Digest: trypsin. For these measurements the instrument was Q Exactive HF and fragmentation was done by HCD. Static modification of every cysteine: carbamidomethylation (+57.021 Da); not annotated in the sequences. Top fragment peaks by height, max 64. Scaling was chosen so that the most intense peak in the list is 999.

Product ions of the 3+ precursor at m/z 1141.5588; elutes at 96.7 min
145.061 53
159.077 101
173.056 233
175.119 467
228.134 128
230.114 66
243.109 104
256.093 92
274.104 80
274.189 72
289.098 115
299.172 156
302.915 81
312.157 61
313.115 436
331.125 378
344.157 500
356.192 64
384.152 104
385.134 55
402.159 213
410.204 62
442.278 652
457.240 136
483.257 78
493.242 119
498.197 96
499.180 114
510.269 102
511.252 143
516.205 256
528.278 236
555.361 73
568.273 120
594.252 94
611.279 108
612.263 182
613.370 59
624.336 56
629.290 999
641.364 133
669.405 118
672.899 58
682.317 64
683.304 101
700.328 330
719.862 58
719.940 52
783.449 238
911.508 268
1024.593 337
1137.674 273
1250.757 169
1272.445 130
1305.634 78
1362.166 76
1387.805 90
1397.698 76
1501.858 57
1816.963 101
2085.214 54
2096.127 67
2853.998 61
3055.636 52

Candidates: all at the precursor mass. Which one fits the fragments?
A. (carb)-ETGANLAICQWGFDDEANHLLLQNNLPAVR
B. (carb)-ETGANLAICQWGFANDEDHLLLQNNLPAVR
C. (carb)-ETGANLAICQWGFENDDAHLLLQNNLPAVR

Result: A, (carb)-ETGANLAICQWGFDDEANHLLLQNNLPAVR. The matched b and y ions number 23 for A, 21 for B and 21 for C.

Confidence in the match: fairly confident, 90%
Assignments: y_1 175.119; y_2 274.189; y_4 442.278; y_5 555.361; y_6 669.405; y_7 783.449; y_8 911.508; y_9 1024.593; y_10 1137.674; y_11 1250.757; y_12 1387.805; y_13 1501.858; y_16 1816.963; y_22(2+) 1305.634; y_23(2+) 1362.166; y_24(2+) 1397.698; b_1 173.056; b_2 274.104; b_3 331.125; b_4 402.159; b_5 516.205; b_6 629.290; b_7 700.328; b_2-H2O 256.093; b_3-H2O 313.115; b_4-H2O 384.152; b_5-H2O 498.197; b_5-NH3 499.180; b_6-H2O 611.279; b_6-NH3 612.263; b_7-H2O 682.317; b_7-NH3 683.304; a_1 145.061; TG internal 159.077; NL internal 228.134; TGA internal 230.114; QN internal 243.109; CQ internal 289.098; ANL internal 299.172; TGAN internal 344.157; LQN internal 356.192